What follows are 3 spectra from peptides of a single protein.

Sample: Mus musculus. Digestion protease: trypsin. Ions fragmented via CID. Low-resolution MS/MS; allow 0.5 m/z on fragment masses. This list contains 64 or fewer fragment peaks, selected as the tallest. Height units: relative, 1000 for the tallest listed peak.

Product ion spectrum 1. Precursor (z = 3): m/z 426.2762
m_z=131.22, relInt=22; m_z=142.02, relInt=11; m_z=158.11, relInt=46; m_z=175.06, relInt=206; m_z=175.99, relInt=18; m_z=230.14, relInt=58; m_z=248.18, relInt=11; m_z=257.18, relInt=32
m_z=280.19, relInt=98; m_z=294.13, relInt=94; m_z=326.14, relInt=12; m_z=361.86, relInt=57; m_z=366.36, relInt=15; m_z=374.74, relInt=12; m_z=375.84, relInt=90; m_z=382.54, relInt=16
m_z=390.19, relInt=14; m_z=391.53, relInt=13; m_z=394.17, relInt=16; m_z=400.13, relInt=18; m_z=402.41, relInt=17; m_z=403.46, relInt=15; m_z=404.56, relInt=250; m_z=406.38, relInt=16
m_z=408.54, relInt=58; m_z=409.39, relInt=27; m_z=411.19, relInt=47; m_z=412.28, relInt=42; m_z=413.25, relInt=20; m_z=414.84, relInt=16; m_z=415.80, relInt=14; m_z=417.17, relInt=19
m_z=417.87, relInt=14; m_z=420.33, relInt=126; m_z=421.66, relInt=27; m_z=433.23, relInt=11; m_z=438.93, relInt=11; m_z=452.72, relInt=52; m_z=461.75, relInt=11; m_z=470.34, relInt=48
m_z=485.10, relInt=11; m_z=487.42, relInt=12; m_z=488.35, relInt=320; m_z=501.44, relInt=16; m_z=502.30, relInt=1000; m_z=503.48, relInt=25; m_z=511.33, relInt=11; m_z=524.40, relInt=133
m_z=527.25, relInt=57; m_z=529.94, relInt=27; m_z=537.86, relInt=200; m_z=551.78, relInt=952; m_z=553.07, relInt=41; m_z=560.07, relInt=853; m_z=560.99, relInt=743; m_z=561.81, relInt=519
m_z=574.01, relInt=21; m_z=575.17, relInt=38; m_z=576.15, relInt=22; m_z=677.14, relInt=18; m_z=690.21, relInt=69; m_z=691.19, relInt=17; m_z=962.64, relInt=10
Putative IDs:
- (tmt)-K(tmt)YGPVVR - 99%
Explained peaks:
502.30 → b5++
551.78 → b6++
404.56 → b3++
175.06 → y1
420.33 → prec-H2O+++
294.13 → b1++
375.84 → b2++
690.21 → y6
527.25 → y5
452.72 → b4++
470.34 → y4
158.11 → y1-NH3
257.18 → y2-NH3
691.19 → y6 M+1

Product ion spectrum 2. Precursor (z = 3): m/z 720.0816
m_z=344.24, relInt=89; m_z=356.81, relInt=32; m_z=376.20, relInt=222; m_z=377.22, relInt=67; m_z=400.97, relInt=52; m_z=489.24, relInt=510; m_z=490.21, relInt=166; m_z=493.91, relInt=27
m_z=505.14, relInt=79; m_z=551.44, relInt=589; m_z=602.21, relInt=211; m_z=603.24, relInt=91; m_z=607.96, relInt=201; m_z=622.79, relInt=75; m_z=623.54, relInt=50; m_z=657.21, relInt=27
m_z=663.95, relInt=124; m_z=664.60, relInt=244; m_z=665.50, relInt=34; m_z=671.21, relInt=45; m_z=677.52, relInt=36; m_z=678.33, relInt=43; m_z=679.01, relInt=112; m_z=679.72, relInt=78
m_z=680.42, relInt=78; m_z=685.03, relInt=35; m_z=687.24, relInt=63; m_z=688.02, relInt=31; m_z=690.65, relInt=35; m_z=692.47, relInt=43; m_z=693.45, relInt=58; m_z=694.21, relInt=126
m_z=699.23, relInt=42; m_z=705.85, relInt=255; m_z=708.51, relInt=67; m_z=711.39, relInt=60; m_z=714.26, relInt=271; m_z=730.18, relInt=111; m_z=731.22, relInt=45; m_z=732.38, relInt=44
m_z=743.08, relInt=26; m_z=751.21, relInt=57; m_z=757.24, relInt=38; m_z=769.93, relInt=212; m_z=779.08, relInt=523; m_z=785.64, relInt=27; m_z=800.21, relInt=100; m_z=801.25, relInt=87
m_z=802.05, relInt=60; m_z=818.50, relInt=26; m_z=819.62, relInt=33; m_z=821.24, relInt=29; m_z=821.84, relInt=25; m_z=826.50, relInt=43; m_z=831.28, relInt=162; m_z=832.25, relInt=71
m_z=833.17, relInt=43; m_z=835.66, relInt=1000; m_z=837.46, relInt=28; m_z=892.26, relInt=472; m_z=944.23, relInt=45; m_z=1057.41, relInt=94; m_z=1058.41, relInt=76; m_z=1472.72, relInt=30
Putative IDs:
- (tmt)-RGEDMPADILTQILK(tmt) - 99%
Explained peaks:
835.66 → b13++
551.44 → b8++
779.08 → b12++
489.24 → y2
892.26 → b14++
714.26 → prec-H2O+++
705.85 → b11-H2O++
664.60 → b10++
376.20 → y1
769.93 → b12-H2O++
602.21 → y3
607.96 → b9++
490.21 → y2 M+1
831.28 → y5
730.18 → y4
800.21 → b5-H2O
1057.41 → y7
603.24 → y3 M+1
344.24 → b4++
1058.41 → y7 M+1
832.25 → y5 M+1
377.22 → y1 M+1
687.24 → b4
731.22 → y4 M+1

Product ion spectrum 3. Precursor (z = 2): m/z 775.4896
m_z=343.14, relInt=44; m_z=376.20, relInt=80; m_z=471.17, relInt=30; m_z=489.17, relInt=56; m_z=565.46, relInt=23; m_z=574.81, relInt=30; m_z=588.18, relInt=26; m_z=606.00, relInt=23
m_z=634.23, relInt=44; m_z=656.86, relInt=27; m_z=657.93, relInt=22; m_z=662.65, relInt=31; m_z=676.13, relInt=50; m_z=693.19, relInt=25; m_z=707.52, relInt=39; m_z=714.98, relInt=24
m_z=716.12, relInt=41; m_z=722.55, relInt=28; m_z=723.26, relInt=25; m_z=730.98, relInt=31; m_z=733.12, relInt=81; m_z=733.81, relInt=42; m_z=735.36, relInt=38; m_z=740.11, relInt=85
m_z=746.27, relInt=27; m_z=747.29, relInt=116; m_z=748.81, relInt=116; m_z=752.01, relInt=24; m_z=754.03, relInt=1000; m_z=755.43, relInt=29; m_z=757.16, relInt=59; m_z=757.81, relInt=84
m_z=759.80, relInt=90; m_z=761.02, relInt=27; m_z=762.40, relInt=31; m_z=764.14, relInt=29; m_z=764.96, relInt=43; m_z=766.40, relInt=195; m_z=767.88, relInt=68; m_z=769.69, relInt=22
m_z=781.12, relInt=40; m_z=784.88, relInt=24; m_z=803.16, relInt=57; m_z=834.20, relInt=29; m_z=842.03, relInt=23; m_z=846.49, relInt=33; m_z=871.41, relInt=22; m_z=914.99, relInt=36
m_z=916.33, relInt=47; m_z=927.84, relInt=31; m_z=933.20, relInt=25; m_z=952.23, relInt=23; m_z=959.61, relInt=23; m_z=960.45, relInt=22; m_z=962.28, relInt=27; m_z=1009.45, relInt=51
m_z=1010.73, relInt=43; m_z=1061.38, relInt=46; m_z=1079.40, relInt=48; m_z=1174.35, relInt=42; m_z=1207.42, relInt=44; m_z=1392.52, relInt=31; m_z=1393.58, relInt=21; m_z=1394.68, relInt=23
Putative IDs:
- (tmt)-LQYLSQVLK(tmt) - 99%
Explained peaks:
766.40 → prec-H2O++
747.29 → b4
376.20 → y1
803.16 → y5
489.17 → y2
1079.40 → y7
916.33 → y6
1207.42 → y8
343.14 → b1
634.23 → b3
1174.35 → b8
834.20 → b5
962.28 → b6
588.18 → y3

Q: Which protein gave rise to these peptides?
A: Cholesterol 24-hydroxylase (Cyp46a1, Q9WVK8).

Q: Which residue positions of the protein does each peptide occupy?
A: KYGPVVR (70-76), RGEDMPADILTQILK (267-281), LQYLSQVLK (350-358).

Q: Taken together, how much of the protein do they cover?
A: 31 of 500 amino acid residues (6%).